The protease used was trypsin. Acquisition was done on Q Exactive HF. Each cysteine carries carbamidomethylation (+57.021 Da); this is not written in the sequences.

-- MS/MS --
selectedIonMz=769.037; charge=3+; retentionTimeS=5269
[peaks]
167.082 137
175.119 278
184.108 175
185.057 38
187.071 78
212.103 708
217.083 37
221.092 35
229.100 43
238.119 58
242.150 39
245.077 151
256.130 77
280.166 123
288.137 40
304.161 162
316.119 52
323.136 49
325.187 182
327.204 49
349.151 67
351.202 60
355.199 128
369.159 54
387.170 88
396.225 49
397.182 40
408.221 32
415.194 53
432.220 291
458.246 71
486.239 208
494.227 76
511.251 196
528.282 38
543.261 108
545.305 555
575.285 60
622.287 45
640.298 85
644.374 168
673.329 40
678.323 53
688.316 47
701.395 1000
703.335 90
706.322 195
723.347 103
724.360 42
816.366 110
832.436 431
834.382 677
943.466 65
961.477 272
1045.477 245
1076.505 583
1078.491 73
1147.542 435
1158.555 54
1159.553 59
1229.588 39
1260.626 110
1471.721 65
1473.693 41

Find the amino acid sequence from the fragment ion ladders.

Precursor neutral mass is 2304.089 Da (m/z 769.037, charge state 3+).

The y-ion series, read from the C-terminus, with a start of 19.018 (water plus a proton):
y1 175.119: +156.101 = R
y2 304.161: +129.042 = E
y3 432.220: +128.059 = Q
y4 545.305: +113.085 = L/I
y5 644.374: +99.069 = V
y6 701.395: +57.021 = G
y7 832.436: +131.041 = M
y8 961.477: +129.041 = E
y9 1076.505: +115.028 = D
y10 1147.542: +71.037 = A
y11 1260.626: +113.084 = L/I
y13 1471.721: +211.095 = a gap, perhaps N + P
What is left from the last y ion to MH+: 833.38 = a gap that this step does not resolve

b ions: N-terminus first, starting mass one proton (1.007):
b2 229.100: +228.093 = a gap, perhaps D + L/I, or E + V, or M + P, or N + N
b4 387.170: +158.070 = a gap, perhaps A + S, or G + T
b5 486.239: +99.069 = V
b6 543.261: +57.022 = G
b7 706.322: +163.061 = Y
b8 834.382: +128.060 = Q
b10 1045.477: +211.095 = a gap, perhaps N + P
b11 1158.555: +113.078 = L/I
b12 1229.588: +71.033 = A

Sequence with mass gaps: {228.093}{158.070}VGYQ{211.095}LADEMGVLQER. L = Leu or Ile.

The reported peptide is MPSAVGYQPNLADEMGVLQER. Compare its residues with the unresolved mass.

MP accounts for the 228.093 gap (calc. 228.093).
SA accounts for the 158.070 gap (calc. 158.069).
PN accounts for the 211.095 gap (calc. 211.096).
The peptide's calculated mass is 2304.088 Da.

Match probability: 99%
Fragment assignments: y1 = 175.12, internal-PN-CO = 184.11, internal-AD = 187.07, internal-PN = 212.10, internal-DE-CO = 217.08, internal-GY = 221.09, b2 = 229.10, internal-PSA-H2O = 238.12, internal-LQ = 242.15, internal-DE = 245.08, internal-PSA = 256.13, a3 = 288.14, y2 = 304.16, internal-PNL = 325.19, internal-GYQ = 349.15, y6^2 = 351.20, internal-PSAV = 355.20, b4-H2O = 369.16, b4 = 387.17, internal-PNLA = 396.23, y3-NH3 = 415.19, y3 = 432.22, a5 = 458.25, b5 = 486.24, internal-PNLAD = 511.25, y4-NH3 = 528.28, b6 = 543.26, y4 = 545.31, internal-PSAVGY = 575.29, internal-PNLADE = 640.30, y5 = 644.37, b7-H2O = 688.32, y6 = 701.40, b7 = 706.32, b8-H2O = 816.37, y7 = 832.44, b8 = 834.38, y8-H2O = 943.47, y8 = 961.48, b10 = 1045.48, y9 = 1076.51, y10 = 1147.54, b11 = 1158.56, b11 M+1 = 1159.55, b12 = 1229.59, y11 = 1260.63, y13 = 1471.72